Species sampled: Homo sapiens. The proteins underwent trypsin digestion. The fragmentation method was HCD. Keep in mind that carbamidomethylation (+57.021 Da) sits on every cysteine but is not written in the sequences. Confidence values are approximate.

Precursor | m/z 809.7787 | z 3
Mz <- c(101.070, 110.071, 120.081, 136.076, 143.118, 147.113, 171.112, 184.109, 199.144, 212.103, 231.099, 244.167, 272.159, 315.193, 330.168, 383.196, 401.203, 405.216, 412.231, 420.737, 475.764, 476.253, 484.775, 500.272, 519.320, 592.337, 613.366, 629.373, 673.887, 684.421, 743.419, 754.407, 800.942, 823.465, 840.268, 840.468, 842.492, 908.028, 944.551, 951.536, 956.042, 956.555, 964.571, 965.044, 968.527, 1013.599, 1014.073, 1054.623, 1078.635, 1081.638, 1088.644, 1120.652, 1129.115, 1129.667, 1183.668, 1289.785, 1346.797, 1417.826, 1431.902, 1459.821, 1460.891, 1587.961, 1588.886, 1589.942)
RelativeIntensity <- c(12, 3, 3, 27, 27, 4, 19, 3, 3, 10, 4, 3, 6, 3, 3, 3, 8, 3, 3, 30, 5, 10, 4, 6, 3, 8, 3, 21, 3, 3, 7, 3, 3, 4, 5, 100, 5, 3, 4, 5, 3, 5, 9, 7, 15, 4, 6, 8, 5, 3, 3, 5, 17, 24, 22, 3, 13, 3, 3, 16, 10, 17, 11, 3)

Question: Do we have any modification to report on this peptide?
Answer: The answer is no.

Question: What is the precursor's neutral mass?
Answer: With 1.00728 as the proton mass, (m/z − 1.00728) × 3 = 2426.314 Da.

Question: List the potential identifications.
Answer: AVTEVLARTIEYLQPNPASRAK, 0.99

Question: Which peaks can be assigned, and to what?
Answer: y8 (840.468), y8++ (420.737), a2 (143.118), imm(Y) (136.076), b11 (1183.668), y6 (629.373), b2 (171.112), y20++ (1129.115), b13 (1459.821), y9 (968.527), imm(Q) (101.070), PN internal (212.103), y9-NH3++ (476.253), b11++ (592.337), b4 (401.203), b10 (1054.623), y7 (743.419), b5 (500.272), b3 (272.159), y18++ (1014.073), y9-H2O++ (475.764), b8-NH3 (823.465), TE internal (231.099), y1 (147.113), y6++ (315.193), PN-CO internal (184.109), PASR internal (412.231), VTE internal (330.168), a3 (244.167), b4-H2O (383.196), YLQ internal (405.216)

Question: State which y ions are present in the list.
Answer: y1, y6, y7, y8, y9, y18 and y20.